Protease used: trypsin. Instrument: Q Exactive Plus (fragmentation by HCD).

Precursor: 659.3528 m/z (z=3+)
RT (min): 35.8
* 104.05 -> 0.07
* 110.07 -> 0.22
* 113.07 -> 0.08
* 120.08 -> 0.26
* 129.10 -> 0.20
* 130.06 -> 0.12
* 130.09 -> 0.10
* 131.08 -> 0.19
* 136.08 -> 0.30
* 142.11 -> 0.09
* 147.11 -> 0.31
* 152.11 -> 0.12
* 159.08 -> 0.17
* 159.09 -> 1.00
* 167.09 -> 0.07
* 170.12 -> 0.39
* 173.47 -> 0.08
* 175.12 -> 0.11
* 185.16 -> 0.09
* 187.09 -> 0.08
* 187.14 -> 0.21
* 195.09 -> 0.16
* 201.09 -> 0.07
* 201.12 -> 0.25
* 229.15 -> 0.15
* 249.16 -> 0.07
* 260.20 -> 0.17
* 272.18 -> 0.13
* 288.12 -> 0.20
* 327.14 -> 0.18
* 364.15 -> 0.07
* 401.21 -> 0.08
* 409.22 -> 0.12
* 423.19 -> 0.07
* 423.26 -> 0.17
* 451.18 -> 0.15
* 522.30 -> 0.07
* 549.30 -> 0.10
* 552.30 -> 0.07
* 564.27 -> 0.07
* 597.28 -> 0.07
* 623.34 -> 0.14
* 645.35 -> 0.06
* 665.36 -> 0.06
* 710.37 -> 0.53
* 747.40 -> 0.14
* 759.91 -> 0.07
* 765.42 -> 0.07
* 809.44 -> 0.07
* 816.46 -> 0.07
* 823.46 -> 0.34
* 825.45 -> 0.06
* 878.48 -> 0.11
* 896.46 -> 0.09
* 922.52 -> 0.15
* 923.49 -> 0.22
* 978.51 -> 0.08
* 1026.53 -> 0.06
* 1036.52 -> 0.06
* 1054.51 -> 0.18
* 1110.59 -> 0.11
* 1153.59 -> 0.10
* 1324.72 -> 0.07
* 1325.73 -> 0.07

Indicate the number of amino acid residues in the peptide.
Residue count: 17.

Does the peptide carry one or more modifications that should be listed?
Yes. Present: hydroxyisobutyrylation on K7.

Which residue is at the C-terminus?
It is lysine (K).

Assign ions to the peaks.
[(147.11, "y1"), (260.20, "y2"), (423.26, "y3"), (552.30, "y4"), (623.34, "y5"), (710.37, "y6"), (823.46, "y7"), (922.52, "y8"), (1110.59, "y10"), (1324.72, "y11"), (759.91, "y13^2+"), (816.46, "y14^2+"), (159.08, "b2"), (923.49, "b8"), (1054.51, "b9"), (1153.59, "b10"), (129.10, "y1-H2O"), (130.09, "y1-NH3"), (327.14, "b3-H2O"), (1036.52, "b9-H2O"), (131.08, "a2"), (1026.53, "a9"), (167.09, "GH-CO internal"), (195.09, "GH internal"), (201.09, "AE internal"), (201.12, "LS internal"), (288.12, "SAE internal"), (364.15, "AEY internal"), (401.21, "LSAE internal"), (409.22, "GHK(+86.04) internal"), (451.18, "SAEY internal"), (522.30, "LGHK(+86.04) internal"), (104.05, "imm. M"), (110.07, "imm. H"), (136.08, "imm. Y"), (159.09, "imm. W"), (1325.73, "y11 isotope")]

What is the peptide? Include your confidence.
GTWLGHK(+86.04)GMVLSAEYIK
Match confidence: good

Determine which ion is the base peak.
Peak at m/z 159.09, assigned imm. W: the immonium ion of tryptophan.